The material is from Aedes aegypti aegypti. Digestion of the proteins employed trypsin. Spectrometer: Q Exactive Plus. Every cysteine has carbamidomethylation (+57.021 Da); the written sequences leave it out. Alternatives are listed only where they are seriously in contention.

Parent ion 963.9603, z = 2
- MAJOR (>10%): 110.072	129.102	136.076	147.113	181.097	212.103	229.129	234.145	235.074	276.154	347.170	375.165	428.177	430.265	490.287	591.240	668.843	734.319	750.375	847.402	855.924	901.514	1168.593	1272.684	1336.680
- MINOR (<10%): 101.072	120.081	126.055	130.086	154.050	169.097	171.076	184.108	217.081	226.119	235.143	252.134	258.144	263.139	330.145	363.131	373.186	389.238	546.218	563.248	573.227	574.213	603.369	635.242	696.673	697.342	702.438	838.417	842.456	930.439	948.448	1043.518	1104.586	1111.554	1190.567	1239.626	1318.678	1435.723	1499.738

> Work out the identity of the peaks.
y1 +K = 147.113, y2 +E = 276.154, y3 +I = 389.238, y4 +T = 490.287, y5 +I = 603.369, y6 +V = 702.438, y10 = 1168.593, y11 +A = 1239.626, y12 +P = 1336.680, y12^2+ = 668.843, y13 +Y = 1499.738, y13^2+ = 750.375, y15^2+ +PN = 855.924, b2 +TD = 217.081, b4 +PN = 428.177, b5 +Y = 591.240, y1-H2O = 129.102, y1-NH3 = 130.086, y2-H2O = 258.144, y10-CH4SO = 1104.586, y12-CH4SO = 1272.684, y12-H2O = 1318.678, y15-NH3^2+ = 847.402, b5-H2O = 573.227, b5-NH3 = 574.213, a5 = 563.248, int. PA = 169.097, int. PN-CO = 184.108, int. PN = 212.103, int. PAG = 226.119, int. PAGF = 373.186, int. PNY = 375.165, immonium F = 120.081, immonium Y = 136.076

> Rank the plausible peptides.
* TDPNYPAGFM(+15.99)DVITIEK | 99%

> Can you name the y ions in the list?
y1, y2, y3, y4, y5, y6, y10, y11, y12, y13 and y15.

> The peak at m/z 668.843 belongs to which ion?
At m/z 668.843 the ion is y12^2+, which denotes the last 12 residues (PAGFMDVITIEK), charge 2+.

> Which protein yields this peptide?
40S ribosomal protein S4 (40sRpS4, Q5QC96), residues 78 to 94; number of other genes with the same peptide: 1.

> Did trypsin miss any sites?
The peptide contains none.